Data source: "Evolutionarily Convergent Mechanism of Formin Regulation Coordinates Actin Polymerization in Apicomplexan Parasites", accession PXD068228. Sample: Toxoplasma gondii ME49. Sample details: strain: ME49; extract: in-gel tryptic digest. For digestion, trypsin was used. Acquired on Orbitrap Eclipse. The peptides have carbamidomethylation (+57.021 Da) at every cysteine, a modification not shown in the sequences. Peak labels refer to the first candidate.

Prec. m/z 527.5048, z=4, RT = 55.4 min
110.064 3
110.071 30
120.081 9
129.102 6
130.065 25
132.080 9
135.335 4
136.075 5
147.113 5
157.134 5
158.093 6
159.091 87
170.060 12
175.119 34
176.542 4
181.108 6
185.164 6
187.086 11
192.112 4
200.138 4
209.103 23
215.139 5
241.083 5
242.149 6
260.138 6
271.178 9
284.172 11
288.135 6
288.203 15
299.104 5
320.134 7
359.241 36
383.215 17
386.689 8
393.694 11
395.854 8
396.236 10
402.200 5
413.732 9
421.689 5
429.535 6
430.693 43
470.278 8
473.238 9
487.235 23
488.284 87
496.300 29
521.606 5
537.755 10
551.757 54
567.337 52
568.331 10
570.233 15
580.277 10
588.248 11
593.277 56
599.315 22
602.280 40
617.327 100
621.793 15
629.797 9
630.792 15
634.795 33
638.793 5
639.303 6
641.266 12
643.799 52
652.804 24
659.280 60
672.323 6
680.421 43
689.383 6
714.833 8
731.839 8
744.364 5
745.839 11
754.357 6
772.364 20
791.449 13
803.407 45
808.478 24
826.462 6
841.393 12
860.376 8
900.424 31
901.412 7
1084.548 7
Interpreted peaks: 175.12 -> y1; 288.20 -> y2; 359.24 -> y3; 488.28 -> y4; 617.33 -> y5; 803.41 -> y6; 209.10 -> b2; 860.38 -> b7; 430.69 -> b7++; 487.24 -> b8++; 551.76 -> b9++; 602.28 -> b10++; 652.80 -> b11++; 745.84 -> b12++; 158.09 -> y1-NH3; 271.18 -> y2-NH3; 470.28 -> y4-H2O; 599.32 -> y5-H2O; 393.69 -> y6-NH3++; 320.13 -> b3-H2O; 421.69 -> b7-H2O++; 593.28 -> b10-H2O++; 643.80 -> b11-H2O++; 181.11 -> a2; 260.14 -> internal-TW-CO; 288.14 -> internal-TW; 110.07 -> imm(H); 159.09 -> imm(W)
Putative peptide: HAEHRNDLETTWEEALR
Confidence in the match: firm, 99%
Molecular formula: C89H135N29O31
Bonds covered: 11 of 16
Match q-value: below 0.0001
Neutral mass: 2105.990 Da
Order not fixed by the main ion series: H1-A2, E3-D7
Another precursor seems to contribute: HGYETALQLAIHAR [z=3] - 383.22 -> y3; 496.30 -> y4; 567.34 -> y5; 659.28 -> b6; 680.42 -> y6; 772.36 -> b7; 808.48 -> y7; 900.42 -> b8; 1084.55 -> b10